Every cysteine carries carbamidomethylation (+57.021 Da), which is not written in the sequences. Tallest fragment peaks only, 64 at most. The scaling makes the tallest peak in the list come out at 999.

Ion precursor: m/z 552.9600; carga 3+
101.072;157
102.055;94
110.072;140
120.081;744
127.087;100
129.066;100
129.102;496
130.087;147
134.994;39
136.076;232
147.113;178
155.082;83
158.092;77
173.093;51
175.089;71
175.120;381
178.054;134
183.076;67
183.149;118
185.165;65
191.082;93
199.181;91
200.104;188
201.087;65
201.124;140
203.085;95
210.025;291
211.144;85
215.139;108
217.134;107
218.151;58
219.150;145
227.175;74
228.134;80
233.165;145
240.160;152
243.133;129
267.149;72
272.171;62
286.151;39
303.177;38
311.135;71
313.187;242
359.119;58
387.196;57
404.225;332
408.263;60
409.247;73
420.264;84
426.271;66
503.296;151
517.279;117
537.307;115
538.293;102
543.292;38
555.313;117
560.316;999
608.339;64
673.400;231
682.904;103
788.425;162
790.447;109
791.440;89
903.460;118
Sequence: QALLEAQDDLGVTQR (confidence 90%)
Modifications: none; Theoretical neutral mass: 1655.8479 Da; Share of listed intensity explained: 50%; Bonds covered: 12 of 14; Protein match: Dynein axonemal heavy chain 1 (DNAH1, Q9P2D7); Organism: Homo sapiens; Precursor neutral mass: 1655.858 Da; Order not shown by the fragments: Q1-A2, A6-Q7
Ions assigned:
a1	101.072
imm. E	102.055
y1-NH3	158.092
internal EA-CO	173.093
y1	175.120
b2-NH3	183.076
internal LL-CO	199.181
b2	200.104
internal EA	201.087
internal VT	201.124
internal LE-CO	215.139
internal LL	227.175
internal LE	243.133
y2-NH3	286.151
y2	303.177
b3	313.187
internal QDD	359.119
y3-NH3	387.196
y3	404.225
b4-H2O	408.263
b4-NH3	409.247
b4	426.271
y4	503.296
b5-H2O	537.307
b5-NH3	538.293
y5-NH3	543.292
b5	555.313
y5	560.316
b6-H2O	608.339
y6	673.400
y7	788.425
y8	903.460

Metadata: Biological source: Homo sapiens. Sample details: material: ejaculated spermatozoa. Digestion: trypsin. The experiment used HCD for fragmentation.